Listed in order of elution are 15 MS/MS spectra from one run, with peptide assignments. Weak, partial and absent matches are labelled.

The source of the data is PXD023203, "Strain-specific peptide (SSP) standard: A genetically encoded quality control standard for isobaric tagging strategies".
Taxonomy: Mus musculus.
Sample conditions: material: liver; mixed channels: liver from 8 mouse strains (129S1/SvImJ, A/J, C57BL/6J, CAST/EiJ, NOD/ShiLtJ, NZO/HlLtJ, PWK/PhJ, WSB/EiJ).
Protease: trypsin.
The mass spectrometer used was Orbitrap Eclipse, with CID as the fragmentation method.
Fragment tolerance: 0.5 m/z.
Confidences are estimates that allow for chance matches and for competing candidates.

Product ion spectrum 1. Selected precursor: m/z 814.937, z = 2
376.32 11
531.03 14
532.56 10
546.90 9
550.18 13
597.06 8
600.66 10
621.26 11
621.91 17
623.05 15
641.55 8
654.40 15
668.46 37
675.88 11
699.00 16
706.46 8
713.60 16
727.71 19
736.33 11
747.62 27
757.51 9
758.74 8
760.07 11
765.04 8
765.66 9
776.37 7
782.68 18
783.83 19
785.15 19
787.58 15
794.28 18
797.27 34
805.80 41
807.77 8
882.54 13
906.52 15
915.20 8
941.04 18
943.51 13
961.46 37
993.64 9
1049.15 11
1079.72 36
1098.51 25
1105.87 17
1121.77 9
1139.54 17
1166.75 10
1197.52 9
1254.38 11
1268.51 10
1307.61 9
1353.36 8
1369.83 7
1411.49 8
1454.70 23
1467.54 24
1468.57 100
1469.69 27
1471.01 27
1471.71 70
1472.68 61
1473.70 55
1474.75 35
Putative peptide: (+304.21)-GQQETLHVQER (prob. 98%)
Modified residues: a TMTpro tag on the N-terminus
Observed mass: 1627.859 Da
Peak labels: 668.46 is y5, 805.80 is parent-H2O^2, 882.54 is y7, 943.51 is b6-H2O, 961.46 is b6, 1098.51 is b7, 1139.54 is y9, 1197.52 is b8, 1307.61 is b9-H2O, 1454.70 is b10

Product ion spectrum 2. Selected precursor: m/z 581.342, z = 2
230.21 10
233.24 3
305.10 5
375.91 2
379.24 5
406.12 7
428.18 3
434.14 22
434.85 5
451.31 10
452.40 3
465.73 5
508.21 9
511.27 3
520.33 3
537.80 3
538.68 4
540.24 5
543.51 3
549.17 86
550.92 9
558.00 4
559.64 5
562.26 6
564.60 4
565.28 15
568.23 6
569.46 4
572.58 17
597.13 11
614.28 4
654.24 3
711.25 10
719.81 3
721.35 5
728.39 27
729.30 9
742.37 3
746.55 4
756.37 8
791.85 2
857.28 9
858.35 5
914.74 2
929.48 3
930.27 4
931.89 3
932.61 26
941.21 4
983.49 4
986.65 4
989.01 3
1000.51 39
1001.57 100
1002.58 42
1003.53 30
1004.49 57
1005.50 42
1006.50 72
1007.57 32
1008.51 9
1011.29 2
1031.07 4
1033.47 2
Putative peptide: unassigned
Observed mass: 1160.669 Da

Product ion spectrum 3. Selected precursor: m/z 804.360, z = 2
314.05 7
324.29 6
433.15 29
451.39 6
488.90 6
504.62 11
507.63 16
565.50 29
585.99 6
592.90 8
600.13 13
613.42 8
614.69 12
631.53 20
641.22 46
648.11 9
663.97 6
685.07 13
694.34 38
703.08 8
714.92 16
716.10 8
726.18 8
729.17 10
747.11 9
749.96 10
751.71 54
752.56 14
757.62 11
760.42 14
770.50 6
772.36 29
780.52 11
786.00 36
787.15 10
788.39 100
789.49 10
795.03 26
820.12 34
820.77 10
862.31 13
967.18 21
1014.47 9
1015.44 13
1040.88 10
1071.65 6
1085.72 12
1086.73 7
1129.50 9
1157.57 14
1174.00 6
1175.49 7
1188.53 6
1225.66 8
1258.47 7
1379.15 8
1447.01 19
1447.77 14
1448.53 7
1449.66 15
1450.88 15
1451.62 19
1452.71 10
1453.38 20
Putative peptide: (+304.21)-QAHFPEDEEDS (prob. 99%)
Modified residues: a TMTpro tag on the N-terminus
Observed mass: 1606.705 Da
Peak labels: 433.15 is b1, 507.63 is b6^2, 641.22 is b3, 694.34 is b9^2, 751.71 is b10^2, 788.39 is b4, 789.49 is b4 isotope, 820.12 is y7, 967.18 is y8, 1014.47 is b6, 1129.50 is b7, 1175.49 is y10, 1258.47 is b8

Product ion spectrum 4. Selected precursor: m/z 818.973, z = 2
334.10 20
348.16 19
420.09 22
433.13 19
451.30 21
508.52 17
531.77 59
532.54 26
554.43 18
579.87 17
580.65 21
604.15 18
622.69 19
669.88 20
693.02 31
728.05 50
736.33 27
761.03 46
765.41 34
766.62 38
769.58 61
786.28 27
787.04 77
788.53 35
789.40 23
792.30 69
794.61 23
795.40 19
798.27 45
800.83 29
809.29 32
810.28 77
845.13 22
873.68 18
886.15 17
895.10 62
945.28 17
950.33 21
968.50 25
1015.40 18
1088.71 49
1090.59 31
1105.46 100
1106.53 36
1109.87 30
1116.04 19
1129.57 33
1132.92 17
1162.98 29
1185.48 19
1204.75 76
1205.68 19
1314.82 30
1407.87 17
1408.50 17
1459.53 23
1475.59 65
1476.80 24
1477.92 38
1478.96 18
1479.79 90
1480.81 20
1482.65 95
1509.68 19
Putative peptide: (+304.21)-QVHGFAANGK(+304.21) (prob. 99%)
Modified residues: a TMTpro tag on the N-terminus and a TMTpro tag on K10
Observed mass: 1635.931 Da
Peak labels: 433.13 is b1, 451.30 is y1, 508.52 is y2 or b7^2, 810.28 is parent-H2O^2, 968.50 is y7, 1015.40 is b7, 1105.46 is y8, 1106.53 is y8 isotope, 1129.57 is b8, 1204.75 is y9, 1205.68 is y9 isotope

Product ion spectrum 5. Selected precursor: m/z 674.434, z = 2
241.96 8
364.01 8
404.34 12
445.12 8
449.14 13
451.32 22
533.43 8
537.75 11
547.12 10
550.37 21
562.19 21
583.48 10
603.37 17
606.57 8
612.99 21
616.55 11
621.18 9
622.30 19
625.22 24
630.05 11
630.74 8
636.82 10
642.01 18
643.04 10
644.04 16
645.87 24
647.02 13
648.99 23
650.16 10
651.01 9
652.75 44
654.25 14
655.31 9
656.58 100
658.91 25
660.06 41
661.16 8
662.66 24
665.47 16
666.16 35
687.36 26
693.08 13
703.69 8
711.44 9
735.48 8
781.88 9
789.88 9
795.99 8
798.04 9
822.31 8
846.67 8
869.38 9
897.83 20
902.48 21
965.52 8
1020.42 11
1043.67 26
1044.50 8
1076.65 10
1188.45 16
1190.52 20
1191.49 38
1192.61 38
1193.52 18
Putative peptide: (+304.21)-GSLVHVK(+304.21) (prob. 90%)
Modified residues: a TMTpro tag on the N-terminus and a TMTpro tag on K7
Observed mass: 1346.853 Da
Peak labels: 449.14 is b2, 451.32 is y1, 533.43 is y2-NH3, 550.37 is y2, 562.19 is b3, 665.47 is parent-H2O^2, 687.36 is y3

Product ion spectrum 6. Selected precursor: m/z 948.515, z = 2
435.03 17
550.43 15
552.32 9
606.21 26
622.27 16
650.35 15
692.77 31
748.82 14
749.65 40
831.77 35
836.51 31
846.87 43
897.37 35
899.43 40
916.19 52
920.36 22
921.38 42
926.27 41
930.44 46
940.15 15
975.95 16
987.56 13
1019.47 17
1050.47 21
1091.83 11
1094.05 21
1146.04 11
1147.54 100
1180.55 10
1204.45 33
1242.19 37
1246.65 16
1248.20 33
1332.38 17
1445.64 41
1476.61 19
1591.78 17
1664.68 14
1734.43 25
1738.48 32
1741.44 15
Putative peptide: (+304.21)-DETVPENDQIK(+304.21) (prob. 99%)
Modified residues: a TMTpro tag on the N-terminus and a TMTpro tag on K11
Observed mass: 1895.015 Da
Peak labels: 622.27 is a3, 650.35 is b3, 921.38 is y5, 1050.47 is y6, 1147.54 is y7, 1204.45 is b8, 1246.65 is y8, 1332.38 is b9, 1445.64 is b10, 1476.61 is y10

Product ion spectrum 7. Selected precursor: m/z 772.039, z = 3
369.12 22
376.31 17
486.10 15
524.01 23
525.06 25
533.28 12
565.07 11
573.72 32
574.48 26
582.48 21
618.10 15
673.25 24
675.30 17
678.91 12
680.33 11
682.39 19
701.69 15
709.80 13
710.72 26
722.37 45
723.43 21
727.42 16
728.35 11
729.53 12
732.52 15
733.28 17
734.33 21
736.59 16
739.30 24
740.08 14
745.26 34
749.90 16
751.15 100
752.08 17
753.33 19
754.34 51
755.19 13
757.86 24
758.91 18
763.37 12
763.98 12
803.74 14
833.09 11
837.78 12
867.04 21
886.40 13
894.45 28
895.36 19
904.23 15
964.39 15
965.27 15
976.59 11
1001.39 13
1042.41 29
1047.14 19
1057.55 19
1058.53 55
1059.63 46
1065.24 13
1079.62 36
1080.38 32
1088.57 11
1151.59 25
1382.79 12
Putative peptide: (+304.21)-M(+15.99)GYYETVAGGAGAGPGWHGR (prob. 90%)
Modified residues: a TMTpro tag on the N-terminus and oxidation on M1
Observed mass: 2313.095 Da
Peak labels: 369.12 is y3, 675.30 is b10^2, 710.72 is b11^2, 739.30 is b12^2, 803.74 is b14^2, 894.45 is y9, 895.36 is y9 isotope, 964.39 is b5, 1042.41 is b18^2, 1079.62 is y12

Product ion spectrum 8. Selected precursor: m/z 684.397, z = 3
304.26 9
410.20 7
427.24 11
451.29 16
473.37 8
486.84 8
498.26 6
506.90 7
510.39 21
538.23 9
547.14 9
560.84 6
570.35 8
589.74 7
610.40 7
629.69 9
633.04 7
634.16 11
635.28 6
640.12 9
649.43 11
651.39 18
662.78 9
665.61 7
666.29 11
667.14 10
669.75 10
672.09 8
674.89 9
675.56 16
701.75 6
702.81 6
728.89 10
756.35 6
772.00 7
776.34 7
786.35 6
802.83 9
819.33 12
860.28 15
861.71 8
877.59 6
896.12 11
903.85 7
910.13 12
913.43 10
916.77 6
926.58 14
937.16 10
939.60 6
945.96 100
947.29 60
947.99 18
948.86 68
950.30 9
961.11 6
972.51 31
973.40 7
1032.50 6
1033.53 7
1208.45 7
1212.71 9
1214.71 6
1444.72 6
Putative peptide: (+304.21)-NGALGSVESLPDRK(+304.21) (prob. 90%)
Modified residues: a TMTpro tag on the N-terminus and a TMTpro tag on K14
Observed mass: 2050.169 Da
Peak labels: 304.26 is y2^2, 410.20 is y4^2, 451.29 is y1, 510.39 is y6^2, 547.14 is b3, 665.61 is b11^2, 786.35 is b6-H2O, 819.33 is y4, 1032.50 is b8, 1214.71 is b10-H2O, 1444.72 is b12

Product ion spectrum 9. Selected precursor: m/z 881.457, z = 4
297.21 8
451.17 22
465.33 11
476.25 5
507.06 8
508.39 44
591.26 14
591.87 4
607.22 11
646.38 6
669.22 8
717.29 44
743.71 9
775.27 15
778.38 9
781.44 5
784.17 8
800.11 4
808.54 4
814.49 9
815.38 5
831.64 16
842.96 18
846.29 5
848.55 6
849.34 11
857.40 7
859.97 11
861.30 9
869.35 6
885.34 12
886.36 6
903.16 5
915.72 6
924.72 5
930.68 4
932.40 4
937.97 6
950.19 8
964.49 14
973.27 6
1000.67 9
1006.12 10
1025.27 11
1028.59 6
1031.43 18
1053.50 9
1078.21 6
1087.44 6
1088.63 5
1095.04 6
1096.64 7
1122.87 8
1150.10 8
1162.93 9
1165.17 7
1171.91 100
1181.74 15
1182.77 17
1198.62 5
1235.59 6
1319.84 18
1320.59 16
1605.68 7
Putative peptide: (+304.21)-GNLQPAPAQPPGDPAAQASVSNGEDAGGGVGK(+304.21) (prob. 90%)
Modified residues: a TMTpro tag on the N-terminus and a TMTpro tag on K32
Observed mass: 3521.799 Da
Peak labels: 451.17 is y1, 476.25 is b2, 508.39 is y2, 591.26 is b9^2, 607.22 is y3, 646.38 is y4-H2O, 717.29 is b4, 778.38 is y6, 814.49 is b5, 815.38 is b5 isotope, 849.34 is y7, 857.40 is a6, 859.97 is y16-H2O^2, 885.34 is b6, 886.36 is b6 isotope, 964.49 is y8, 1053.50 is b8, 1122.87 is y22^2, 1162.93 is y23-NH3^2 or y23-H2O^2, 1171.91 is y23^2, 1181.74 is b9, 1235.59 is y24^2, 1319.84 is y26^2

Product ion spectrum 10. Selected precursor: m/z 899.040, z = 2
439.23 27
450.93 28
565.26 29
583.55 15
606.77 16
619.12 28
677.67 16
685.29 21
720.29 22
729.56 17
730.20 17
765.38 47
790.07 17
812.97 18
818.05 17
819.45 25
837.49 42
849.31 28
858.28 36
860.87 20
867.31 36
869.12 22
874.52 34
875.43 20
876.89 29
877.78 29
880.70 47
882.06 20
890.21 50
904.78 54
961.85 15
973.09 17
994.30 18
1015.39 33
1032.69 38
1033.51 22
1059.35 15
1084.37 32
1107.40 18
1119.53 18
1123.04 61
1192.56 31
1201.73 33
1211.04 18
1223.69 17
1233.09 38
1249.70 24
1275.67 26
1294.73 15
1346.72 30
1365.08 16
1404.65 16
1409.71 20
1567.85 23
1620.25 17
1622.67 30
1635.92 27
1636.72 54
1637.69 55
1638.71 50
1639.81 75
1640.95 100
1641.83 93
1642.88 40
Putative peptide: (+304.21)-RSELLESLNK(+304.21) (prob. 98%)
Modified residues: a TMTpro tag on the N-terminus and a TMTpro tag on K10
Observed mass: 1796.065 Da
Peak labels: 565.26 is y2, 765.38 is y4, 890.21 is parent-H2O^2, 1032.69 is b6, 1033.51 is b6 isotope, 1119.53 is b7, 1249.70 is y8, 1346.72 is b9

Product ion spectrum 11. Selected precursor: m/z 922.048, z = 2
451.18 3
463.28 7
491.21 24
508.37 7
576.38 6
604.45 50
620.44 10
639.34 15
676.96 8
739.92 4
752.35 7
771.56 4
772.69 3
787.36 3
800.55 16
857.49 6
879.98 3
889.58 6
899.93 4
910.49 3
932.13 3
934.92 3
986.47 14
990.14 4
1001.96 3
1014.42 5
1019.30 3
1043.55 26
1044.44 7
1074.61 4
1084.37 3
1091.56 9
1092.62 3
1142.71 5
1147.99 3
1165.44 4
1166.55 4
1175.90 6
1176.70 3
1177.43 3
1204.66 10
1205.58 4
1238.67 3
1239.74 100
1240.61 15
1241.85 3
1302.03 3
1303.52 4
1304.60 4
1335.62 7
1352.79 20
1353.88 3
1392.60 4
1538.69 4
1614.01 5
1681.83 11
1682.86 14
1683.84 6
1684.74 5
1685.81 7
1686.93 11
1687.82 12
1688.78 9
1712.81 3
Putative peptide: (+304.21)-WLPVGPHIMGK(+304.21) (prob. 99%)
Modified residues: a TMTpro tag on the N-terminus and a TMTpro tag on K11
Observed mass: 1842.081 Da
Peak labels: 451.18 is y1, 463.28 is a1, 491.21 is b1, 508.37 is y2, 576.38 is a2, 604.45 is b2, 620.44 is y9^2, 639.34 is y3, 676.96 is y10^2, 752.35 is y4, 800.55 is b4, 857.49 is b5, 889.58 is y5, 986.47 is y6, 1043.55 is y7, 1044.44 is y7 isotope, 1091.56 is b7, 1092.62 is b7 isotope, 1142.71 is y8, 1204.66 is b8, 1205.58 is b8 isotope, 1239.74 is y9, 1240.61 is y9 isotope, 1335.62 is b9, 1352.79 is y10, 1353.88 is y10 isotope, 1392.60 is b10

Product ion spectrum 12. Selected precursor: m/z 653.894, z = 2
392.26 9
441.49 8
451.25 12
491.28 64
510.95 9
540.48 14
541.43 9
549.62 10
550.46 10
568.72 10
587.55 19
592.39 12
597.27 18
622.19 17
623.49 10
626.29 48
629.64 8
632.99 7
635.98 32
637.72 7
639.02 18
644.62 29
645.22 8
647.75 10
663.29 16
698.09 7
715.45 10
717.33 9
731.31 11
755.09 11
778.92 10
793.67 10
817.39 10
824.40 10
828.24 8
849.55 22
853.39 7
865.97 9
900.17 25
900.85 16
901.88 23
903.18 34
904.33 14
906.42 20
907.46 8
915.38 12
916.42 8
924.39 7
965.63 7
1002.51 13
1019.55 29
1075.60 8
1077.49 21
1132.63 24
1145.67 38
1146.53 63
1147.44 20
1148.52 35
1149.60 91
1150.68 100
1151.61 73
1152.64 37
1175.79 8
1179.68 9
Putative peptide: (+304.21)-SSLAWGLLR (prob. 90%)
Modified residues: a TMTpro tag on the N-terminus
Observed mass: 1305.773 Da
Peak labels: 392.26 is b1, 451.25 is a2, 592.39 is b3, 663.29 is b4, 715.45 is y6, 849.55 is b5, 906.42 is b6, 907.46 is b6 isotope, 915.38 is y8, 916.42 is y8 isotope, 1019.55 is b7, 1132.63 is b8

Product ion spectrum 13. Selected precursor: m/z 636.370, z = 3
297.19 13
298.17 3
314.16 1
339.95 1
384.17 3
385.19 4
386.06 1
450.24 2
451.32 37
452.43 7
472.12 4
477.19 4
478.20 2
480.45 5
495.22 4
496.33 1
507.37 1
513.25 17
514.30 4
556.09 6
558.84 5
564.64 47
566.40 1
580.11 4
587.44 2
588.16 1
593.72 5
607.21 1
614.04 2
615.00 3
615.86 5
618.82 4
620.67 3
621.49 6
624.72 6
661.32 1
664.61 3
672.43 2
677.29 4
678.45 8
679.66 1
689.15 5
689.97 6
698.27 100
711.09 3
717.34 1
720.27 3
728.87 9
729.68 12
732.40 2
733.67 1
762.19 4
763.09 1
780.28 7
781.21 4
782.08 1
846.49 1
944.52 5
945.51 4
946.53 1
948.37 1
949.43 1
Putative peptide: (+42.01)-SSPAQPAVPAPLANLK(+304.21) (prob. 99%)
Modified residues: acetylation on the N-terminus and a TMTpro tag on K16
Observed mass: 1906.088 Da
Peak labels: 385.19 is b4, 386.06 is b4 isotope, 451.32 is y1, 452.43 is y1 isotope, 495.22 is b5-H2O, 496.33 is b5-H2O isotope, 513.25 is b5, 564.64 is y8^2, 614.04 is y9^2, 672.43 is b14^2, 678.45 is y3, 698.27 is y11^2, 728.87 is b15^2

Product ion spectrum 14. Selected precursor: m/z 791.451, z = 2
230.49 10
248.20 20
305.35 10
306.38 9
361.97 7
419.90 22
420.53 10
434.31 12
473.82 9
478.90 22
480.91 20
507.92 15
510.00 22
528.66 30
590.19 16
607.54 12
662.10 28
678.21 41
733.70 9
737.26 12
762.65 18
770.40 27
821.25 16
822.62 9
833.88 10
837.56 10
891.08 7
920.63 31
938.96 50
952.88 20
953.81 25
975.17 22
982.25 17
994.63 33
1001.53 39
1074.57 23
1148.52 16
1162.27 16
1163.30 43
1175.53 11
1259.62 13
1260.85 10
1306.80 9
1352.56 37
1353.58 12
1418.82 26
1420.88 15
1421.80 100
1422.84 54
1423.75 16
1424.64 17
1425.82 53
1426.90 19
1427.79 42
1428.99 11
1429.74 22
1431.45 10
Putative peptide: (+304.21)-DLEVITVWFR (prob. 90%)
Modified residues: a TMTpro tag on the N-terminus
Observed mass: 1580.887 Da
Peak labels: 419.90 is b1, 507.92 is y3, 662.10 is b3, 821.25 is y6, 920.63 is y7, 975.17 is b6, 1074.57 is b7, 1162.27 is y9

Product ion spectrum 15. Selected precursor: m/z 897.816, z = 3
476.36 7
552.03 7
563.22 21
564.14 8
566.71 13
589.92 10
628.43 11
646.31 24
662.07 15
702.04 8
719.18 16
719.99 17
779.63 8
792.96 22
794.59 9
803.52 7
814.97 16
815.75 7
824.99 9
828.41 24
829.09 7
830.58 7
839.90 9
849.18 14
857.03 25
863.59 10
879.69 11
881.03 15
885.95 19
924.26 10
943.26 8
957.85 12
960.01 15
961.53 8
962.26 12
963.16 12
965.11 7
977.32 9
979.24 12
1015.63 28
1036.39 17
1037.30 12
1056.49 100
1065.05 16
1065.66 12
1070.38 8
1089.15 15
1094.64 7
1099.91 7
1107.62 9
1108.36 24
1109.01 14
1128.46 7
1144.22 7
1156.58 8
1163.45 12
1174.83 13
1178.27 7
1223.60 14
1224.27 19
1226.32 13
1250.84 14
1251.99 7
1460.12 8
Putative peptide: (+304.21)-NLVMTSLNLFFAGSETVSSTLR (prob. 90%)
Modified residues: a TMTpro tag on the N-terminus
Observed mass: 2690.426 Da
Peak labels: 476.36 is y4, 563.22 is y5, 564.14 is y5 isotope, 662.07 is y6, 792.96 is b11^2, 814.97 is y15^2, 828.41 is b12^2, 857.03 is b13^2, 863.59 is b5, 961.53 is y9-H2O, 965.11 is b15^2, 979.24 is y9, 1015.63 is b16^2, 1036.39 is y10, 1037.30 is y10 isotope, 1056.49 is b17-H2O^2, 1065.05 is b17^2, 1107.62 is y11, 1108.36 is b18^2